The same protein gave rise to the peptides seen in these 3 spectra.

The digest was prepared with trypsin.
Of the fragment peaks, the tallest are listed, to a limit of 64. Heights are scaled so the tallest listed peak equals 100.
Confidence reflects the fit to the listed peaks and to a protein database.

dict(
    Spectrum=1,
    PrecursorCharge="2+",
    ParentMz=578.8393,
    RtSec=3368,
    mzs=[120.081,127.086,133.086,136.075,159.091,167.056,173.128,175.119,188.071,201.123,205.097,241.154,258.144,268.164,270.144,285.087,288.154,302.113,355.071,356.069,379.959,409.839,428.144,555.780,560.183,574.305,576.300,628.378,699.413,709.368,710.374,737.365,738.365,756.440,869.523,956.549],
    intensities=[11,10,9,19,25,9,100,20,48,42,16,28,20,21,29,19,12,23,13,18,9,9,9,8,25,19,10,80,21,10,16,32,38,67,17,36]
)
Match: SLSLGAPVAVSR (99%)
Matched peaks: 173.128 a2, 175.119 y1, 201.123 b2, 258.144 internal SLG, 268.164 internal APV, 270.144 b3-H2O, 288.154 b3, 628.378 y6, 699.413 y7, 756.440 y8, 869.523 y9, 956.549 y10

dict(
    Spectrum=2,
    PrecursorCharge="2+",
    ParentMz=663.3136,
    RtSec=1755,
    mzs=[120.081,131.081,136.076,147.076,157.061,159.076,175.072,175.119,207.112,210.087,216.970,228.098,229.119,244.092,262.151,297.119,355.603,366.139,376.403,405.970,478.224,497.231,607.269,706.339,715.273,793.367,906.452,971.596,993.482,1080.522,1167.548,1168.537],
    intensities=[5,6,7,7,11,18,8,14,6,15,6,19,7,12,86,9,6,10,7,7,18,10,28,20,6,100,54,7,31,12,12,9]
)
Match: GTSSSLSVETDSR (99%)
Matched peaks: 131.081 a2, 147.076 internal SS-CO, 157.061 internal SS-H2O, 159.076 b2, 175.072 internal SS, 175.119 y1, 228.098 b3-H2O, 229.119 internal VE, 262.151 y2, 478.224 y4, 607.269 y5, 706.339 y6, 793.367 y7, 906.452 y8, 993.482 y9, 1080.522 y10, 1167.548 y11

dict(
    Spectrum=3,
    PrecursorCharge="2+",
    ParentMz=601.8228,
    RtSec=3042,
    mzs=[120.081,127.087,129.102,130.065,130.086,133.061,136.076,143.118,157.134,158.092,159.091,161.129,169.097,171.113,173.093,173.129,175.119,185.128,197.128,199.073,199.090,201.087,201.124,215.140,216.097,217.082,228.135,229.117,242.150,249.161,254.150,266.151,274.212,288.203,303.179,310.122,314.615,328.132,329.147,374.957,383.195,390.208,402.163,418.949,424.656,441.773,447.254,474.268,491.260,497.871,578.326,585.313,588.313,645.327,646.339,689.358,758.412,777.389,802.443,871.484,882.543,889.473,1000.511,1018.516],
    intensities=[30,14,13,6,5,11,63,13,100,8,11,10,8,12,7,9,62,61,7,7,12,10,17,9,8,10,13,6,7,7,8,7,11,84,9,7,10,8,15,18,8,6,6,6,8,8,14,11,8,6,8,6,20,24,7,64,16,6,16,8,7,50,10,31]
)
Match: ALESLSQADLR (99%)
Matched peaks: 157.134 a2, 158.092 y1-NH3, 173.129 internal SL-CO, 175.119 y1, 185.128 b2, 199.073 internal ES-H2O, 201.124 internal SL, 216.097 internal SQ, 217.082 internal ES, 229.117 internal DL, 288.203 y2, 383.195 b4-H2O, 402.163 internal SQAD, 474.268 y4, 689.358 y6, 802.443 y7, 889.473 y8, 1000.511 y9-H2O, 1018.516 y9

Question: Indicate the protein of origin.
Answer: HECT domain-containing protein (PTSG_09981, F2UNQ2, Salpingoeca rosetta).